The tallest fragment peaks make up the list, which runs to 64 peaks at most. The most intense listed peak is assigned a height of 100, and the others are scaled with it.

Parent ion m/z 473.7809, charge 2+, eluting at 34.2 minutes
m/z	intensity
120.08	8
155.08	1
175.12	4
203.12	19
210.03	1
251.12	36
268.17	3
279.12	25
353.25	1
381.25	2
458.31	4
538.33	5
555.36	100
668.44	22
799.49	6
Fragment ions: immonium F = 120.08, internal PG = 155.08, y1 = 175.12, a2 = 251.12, internal IPG = 268.17, b2 = 279.12, internal IPGL = 381.25, y4 = 458.31, y5-NH3 = 538.33, y5 = 555.36, y6 = 668.44, y7 = 799.49
Peptide matches:
1) FMIPGLLR 0.99
PTMs: none
Molecular formula: C45H75N11O9S
Error: +0.3 ppm
Backbone bonds with an ion: 5 of 7
Stretches of unproven order: G5-L7

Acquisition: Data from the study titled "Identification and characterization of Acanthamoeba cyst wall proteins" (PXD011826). The sample was prepared from Acanthamoeba castellanii str. Neff. Sample details: strain: Neff; material: purified mature cyst walls. For digestion, trypsin was used.